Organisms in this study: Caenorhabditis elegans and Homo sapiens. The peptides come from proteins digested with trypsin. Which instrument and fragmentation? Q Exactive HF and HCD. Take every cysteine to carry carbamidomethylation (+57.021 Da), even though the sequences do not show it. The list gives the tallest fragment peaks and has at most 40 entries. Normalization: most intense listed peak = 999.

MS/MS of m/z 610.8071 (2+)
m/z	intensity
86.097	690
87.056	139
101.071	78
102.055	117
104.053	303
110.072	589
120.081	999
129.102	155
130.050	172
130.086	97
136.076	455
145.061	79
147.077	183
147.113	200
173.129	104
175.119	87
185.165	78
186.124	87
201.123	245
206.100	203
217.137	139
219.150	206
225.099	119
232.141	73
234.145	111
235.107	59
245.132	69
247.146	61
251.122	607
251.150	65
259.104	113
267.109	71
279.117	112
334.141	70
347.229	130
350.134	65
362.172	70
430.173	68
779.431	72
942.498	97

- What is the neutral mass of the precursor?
  The neutral mass is 1219.600 Da, from (m/z − 1.00728) × 2.

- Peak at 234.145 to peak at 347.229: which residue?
  The spacing comes out at 113.084. That corresponds to leucine or isoleucine (L/I), residue mass 113.084.

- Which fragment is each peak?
  86.097 (immonium L/I), 104.053 (immonium M), 120.081 (immonium F), 129.102 (y1-H2O), 130.086 (y1-NH3), 136.076 (immonium Y), 147.113 (y1), 173.129 (internal-LS-CO), 201.123 (internal-LS), 219.150 (internal-FV-CO), 234.145 (y2), 235.107 (internal-YA), 247.146 (internal-FV), 251.122 (a2), 279.117 (b2), 334.141 (internal-ADF), 347.229 (y3), 350.134 (internal-YAD), 362.172 (internal-DFV), 779.431 (y7), 942.498 (y8)

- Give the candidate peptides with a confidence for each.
  MFYADFVLSK
Match probability: 99%

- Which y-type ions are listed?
  y1, y2, y3, y7 and y8.

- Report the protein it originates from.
  Rad21_Rec8 domain-containing protein (coh-1, A0A131MBD0, Caenorhabditis elegans), residues 1 to 10.

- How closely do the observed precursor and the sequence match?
  Expected m/z 610.8046; deviation +4.0 ppm.